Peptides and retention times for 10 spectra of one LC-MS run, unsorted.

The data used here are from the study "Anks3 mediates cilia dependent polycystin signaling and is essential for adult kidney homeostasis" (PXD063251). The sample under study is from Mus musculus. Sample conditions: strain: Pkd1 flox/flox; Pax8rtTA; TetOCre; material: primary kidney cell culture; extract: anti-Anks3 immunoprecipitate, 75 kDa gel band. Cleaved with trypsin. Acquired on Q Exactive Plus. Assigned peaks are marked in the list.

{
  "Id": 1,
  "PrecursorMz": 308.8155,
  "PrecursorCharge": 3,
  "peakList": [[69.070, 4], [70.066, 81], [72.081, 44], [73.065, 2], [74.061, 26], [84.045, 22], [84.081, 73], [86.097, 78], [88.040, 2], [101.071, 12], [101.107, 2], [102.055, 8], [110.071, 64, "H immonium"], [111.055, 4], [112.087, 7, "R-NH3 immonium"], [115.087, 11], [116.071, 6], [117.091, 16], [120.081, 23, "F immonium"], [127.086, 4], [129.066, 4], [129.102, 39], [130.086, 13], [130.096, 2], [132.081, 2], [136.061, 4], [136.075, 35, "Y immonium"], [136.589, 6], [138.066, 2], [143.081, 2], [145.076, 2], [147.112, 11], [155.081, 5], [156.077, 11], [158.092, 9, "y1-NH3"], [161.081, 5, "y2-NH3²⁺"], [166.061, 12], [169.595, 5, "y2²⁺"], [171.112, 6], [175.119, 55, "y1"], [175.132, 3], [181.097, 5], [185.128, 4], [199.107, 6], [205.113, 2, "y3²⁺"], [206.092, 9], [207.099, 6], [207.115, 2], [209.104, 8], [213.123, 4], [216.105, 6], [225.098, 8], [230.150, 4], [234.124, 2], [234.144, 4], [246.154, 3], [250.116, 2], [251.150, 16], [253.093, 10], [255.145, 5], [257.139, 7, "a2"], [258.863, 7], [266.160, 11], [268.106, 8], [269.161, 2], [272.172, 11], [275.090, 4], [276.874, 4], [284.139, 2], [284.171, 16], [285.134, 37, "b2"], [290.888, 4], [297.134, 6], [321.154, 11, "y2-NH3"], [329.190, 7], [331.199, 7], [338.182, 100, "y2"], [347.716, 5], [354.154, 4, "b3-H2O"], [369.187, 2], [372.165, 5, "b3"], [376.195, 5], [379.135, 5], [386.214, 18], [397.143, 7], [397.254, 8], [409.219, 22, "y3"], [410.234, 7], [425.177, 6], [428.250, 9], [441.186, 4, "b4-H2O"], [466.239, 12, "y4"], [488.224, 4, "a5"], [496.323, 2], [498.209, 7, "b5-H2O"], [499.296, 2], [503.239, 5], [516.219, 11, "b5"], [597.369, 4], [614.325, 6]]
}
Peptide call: FHSSGAYR [99%]
Likely co-fragmented peptide: KTPTVIHK, 3+, precursor 308.53. Ions: y1 147.112, b2 230.150, y2 284.171, y3 397.254, b4 428.250, y4 496.323, y5 597.369
RT: 23.4 min

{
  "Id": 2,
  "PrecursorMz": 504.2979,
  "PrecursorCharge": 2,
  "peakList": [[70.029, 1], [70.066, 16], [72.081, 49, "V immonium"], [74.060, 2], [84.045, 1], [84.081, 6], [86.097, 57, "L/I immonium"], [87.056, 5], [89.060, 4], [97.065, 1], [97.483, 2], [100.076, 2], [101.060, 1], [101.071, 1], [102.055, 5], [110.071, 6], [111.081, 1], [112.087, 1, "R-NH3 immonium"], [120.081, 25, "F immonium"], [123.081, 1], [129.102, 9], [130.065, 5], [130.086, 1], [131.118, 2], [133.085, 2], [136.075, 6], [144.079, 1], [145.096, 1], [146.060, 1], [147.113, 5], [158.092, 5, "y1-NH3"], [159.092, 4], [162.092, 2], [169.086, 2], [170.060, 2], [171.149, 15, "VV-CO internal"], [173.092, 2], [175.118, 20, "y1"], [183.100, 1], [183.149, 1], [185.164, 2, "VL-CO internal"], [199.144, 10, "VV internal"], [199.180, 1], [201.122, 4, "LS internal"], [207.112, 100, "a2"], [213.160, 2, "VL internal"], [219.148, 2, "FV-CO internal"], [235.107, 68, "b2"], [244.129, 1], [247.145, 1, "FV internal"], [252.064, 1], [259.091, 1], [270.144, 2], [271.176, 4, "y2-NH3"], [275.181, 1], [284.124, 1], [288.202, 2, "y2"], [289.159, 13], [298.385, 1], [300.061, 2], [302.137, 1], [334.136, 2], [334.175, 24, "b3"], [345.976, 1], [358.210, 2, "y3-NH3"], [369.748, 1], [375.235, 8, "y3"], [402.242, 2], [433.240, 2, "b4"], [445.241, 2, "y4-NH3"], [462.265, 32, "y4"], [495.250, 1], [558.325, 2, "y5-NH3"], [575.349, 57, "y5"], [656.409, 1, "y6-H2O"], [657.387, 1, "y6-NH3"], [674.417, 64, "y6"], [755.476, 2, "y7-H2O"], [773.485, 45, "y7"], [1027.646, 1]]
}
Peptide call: SFVVLSSLR [99%]
RT: 107.8 min

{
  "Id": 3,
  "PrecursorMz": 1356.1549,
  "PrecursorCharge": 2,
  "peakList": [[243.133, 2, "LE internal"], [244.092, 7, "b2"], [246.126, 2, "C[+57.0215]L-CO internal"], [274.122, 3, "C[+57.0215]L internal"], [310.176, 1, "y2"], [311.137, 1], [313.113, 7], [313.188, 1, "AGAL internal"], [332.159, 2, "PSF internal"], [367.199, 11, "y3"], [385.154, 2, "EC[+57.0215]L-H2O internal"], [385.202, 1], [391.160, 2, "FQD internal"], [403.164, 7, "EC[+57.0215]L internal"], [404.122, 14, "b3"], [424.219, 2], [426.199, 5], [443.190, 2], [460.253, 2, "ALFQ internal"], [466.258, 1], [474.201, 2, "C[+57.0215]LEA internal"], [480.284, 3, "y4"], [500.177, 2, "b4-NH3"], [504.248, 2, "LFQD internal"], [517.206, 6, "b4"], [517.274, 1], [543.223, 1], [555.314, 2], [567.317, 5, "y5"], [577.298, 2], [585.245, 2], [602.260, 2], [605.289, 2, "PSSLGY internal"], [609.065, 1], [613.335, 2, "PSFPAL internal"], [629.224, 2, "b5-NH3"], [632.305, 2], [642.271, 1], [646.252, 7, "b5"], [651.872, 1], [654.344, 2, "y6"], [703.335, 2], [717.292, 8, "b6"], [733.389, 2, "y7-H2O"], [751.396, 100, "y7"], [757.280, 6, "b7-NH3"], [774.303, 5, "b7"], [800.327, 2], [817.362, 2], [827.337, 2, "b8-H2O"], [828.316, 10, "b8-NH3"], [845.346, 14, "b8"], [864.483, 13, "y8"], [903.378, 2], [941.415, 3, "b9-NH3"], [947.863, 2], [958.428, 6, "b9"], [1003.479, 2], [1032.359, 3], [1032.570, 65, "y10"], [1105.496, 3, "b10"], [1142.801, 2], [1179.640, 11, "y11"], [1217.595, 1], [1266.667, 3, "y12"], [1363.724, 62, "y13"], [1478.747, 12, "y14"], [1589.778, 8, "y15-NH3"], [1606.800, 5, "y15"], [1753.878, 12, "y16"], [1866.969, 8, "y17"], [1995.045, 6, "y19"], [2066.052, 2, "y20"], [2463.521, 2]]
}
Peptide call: NEC[+57.0215]LEAGALFQDPSFPALPSSLGYK [99%]
RT: 155.5 min

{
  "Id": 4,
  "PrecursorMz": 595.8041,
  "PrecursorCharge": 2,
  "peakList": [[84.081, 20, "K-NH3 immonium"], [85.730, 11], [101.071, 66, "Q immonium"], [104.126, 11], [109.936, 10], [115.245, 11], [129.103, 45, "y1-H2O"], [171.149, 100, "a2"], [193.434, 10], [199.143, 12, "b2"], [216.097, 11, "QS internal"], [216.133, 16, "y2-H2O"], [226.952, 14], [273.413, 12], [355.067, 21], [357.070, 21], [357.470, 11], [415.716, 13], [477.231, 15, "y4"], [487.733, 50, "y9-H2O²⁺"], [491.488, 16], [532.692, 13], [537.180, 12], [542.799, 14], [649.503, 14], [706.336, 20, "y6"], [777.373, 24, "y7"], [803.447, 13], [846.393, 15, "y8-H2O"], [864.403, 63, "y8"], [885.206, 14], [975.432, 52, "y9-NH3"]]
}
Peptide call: VVQSATQDQSK [99%]
RT: 19.9 min

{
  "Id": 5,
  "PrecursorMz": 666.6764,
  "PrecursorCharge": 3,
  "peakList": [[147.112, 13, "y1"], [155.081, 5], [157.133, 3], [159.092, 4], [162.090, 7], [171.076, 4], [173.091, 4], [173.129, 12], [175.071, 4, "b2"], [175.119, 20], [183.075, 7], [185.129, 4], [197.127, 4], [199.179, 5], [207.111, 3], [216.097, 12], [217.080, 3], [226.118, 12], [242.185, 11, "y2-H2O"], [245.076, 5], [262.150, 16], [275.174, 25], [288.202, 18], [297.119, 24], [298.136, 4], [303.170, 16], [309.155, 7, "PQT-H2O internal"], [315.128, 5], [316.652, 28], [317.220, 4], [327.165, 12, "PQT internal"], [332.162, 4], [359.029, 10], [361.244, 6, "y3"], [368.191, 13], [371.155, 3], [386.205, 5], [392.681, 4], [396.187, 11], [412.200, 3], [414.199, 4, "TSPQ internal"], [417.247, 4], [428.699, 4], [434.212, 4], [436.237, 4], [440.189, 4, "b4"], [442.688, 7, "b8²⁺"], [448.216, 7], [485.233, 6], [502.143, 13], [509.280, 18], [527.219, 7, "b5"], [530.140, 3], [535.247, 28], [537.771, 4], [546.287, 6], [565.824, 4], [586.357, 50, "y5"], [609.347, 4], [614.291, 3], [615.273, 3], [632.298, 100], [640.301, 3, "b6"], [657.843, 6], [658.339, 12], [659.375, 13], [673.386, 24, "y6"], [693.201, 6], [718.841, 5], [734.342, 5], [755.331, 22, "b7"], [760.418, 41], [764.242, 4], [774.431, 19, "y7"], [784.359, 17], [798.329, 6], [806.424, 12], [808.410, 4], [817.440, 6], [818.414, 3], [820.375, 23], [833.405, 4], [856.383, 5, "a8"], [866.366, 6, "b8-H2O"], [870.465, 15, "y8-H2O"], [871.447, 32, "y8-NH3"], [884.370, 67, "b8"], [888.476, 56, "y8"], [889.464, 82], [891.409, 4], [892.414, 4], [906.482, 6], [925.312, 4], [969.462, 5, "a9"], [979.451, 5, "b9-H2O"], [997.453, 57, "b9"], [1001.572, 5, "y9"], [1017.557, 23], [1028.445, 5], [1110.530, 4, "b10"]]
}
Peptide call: SSQHSLDELINTSPQTIK [99%]
RT: 93.8 min

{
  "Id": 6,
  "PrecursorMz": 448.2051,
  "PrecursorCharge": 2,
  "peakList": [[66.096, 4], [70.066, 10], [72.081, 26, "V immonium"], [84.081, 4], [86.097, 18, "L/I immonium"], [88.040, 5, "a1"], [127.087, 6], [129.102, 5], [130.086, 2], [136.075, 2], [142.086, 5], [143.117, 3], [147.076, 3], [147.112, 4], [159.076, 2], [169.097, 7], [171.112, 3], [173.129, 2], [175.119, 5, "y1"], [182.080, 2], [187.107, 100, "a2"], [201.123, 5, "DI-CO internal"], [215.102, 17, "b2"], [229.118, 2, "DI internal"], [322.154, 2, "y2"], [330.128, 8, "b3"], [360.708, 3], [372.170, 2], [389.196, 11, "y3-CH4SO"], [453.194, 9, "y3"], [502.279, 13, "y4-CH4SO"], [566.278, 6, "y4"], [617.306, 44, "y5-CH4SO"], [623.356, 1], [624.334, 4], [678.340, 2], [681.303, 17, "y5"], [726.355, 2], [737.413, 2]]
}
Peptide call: DVDIMM[+15.9949]R [90%] or DVDIM[+15.9949]MR [5%]
The peaks do not settle the modification site.
RT: 54.8 min

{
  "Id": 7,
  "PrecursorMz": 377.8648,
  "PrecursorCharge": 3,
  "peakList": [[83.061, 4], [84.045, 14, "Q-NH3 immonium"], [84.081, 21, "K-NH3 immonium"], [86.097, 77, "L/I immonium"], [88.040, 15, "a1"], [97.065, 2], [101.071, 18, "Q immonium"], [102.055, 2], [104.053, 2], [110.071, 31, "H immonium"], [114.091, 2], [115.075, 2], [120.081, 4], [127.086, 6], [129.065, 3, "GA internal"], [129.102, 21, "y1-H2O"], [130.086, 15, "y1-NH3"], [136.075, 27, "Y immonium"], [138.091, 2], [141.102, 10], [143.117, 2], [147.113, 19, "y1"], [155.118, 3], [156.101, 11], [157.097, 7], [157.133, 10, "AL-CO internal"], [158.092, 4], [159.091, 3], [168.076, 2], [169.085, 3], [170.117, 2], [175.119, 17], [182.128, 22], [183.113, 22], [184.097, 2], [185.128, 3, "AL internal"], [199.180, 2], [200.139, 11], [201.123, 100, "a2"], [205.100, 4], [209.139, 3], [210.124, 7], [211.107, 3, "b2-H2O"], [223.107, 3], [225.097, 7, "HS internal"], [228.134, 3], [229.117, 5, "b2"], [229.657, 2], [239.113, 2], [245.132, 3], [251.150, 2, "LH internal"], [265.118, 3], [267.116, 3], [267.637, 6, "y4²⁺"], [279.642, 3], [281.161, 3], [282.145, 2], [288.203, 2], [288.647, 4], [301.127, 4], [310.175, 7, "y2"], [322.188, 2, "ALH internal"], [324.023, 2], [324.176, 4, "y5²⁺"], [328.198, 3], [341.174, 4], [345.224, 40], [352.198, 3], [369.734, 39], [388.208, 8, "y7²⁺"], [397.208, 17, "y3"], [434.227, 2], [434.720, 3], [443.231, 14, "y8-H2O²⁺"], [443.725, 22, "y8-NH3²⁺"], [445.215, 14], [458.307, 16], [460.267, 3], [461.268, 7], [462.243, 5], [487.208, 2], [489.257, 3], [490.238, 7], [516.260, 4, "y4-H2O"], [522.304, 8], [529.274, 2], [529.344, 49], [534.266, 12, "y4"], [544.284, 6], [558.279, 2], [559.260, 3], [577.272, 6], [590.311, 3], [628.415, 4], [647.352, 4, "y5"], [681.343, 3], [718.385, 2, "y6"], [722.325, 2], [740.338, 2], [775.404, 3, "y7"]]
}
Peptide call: DIQGALHSYK [99%]
RT: 55.9 min

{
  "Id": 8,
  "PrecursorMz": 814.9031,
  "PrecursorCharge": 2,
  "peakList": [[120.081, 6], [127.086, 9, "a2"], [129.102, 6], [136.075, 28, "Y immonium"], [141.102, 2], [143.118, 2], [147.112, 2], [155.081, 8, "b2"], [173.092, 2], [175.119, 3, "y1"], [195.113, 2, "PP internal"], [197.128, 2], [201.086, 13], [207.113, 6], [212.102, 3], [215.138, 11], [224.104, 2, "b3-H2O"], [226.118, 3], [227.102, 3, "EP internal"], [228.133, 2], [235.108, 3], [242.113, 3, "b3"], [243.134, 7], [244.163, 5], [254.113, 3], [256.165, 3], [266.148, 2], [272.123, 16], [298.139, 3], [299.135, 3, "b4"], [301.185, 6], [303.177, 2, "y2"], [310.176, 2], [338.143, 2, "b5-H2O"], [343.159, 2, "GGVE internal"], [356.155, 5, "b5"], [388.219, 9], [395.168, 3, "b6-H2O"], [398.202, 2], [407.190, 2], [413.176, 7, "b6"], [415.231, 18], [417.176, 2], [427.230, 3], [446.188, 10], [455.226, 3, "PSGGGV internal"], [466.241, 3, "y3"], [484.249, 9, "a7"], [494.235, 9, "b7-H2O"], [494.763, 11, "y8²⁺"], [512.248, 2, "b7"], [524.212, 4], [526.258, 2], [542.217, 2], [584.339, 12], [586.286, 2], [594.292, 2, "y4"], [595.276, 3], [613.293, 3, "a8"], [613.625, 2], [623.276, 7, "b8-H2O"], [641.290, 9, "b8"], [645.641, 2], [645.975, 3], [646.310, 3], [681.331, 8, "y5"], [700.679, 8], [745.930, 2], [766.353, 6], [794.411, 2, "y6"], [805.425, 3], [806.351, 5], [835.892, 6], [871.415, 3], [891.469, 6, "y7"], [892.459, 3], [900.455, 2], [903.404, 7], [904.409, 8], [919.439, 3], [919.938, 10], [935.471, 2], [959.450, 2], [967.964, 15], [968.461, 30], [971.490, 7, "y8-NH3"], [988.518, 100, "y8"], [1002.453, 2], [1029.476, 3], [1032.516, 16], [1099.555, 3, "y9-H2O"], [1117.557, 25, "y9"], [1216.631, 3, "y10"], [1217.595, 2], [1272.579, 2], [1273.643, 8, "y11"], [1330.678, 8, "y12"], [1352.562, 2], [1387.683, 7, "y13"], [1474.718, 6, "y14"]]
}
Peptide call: GPSGGGVEPPLSQYQR [99%]
Likely co-fragmented peptide: EAAYAPPASGNQNHPGMYPVSGPK, 3+, precursor 814.05. Ions: y1 147.112, b2 201.086, y2 244.163, b3 272.123, y3 301.185, y4 388.219, y6 584.339, y10 1032.516
RT: 67.1 min

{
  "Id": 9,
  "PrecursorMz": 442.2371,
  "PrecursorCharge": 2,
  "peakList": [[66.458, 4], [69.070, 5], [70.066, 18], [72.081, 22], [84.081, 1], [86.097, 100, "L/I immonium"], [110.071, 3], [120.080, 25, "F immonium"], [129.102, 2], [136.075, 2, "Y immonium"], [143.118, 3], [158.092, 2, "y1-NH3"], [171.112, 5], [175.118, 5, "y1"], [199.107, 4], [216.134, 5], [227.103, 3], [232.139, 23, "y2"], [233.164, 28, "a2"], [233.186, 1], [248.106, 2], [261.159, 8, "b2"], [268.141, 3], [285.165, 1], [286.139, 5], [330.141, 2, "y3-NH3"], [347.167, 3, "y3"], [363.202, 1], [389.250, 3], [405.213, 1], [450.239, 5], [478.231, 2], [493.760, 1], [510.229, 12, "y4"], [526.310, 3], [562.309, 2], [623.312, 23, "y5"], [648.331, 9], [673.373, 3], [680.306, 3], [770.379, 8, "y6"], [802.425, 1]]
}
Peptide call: IFIYDGR [99%]
RT: 73.9 min

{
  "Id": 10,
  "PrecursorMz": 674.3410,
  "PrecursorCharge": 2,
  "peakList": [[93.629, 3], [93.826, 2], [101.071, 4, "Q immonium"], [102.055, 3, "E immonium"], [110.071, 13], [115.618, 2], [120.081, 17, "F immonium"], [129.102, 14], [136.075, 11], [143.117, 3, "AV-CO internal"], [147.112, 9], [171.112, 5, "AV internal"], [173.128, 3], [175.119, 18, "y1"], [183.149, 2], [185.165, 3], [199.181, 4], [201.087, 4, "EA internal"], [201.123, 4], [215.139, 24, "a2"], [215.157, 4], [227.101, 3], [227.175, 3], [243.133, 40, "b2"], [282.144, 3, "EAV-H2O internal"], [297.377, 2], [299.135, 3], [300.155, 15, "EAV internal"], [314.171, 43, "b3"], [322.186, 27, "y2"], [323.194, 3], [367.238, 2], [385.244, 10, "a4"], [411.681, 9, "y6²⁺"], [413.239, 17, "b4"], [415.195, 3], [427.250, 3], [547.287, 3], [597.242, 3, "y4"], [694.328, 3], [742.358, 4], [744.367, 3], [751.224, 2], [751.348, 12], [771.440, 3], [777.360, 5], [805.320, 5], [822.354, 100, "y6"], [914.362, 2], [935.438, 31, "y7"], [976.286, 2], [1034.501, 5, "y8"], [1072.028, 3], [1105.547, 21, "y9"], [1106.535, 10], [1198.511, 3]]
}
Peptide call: IEAVLPQC[+57.0215]DFR [99%]
RT: 93.2 min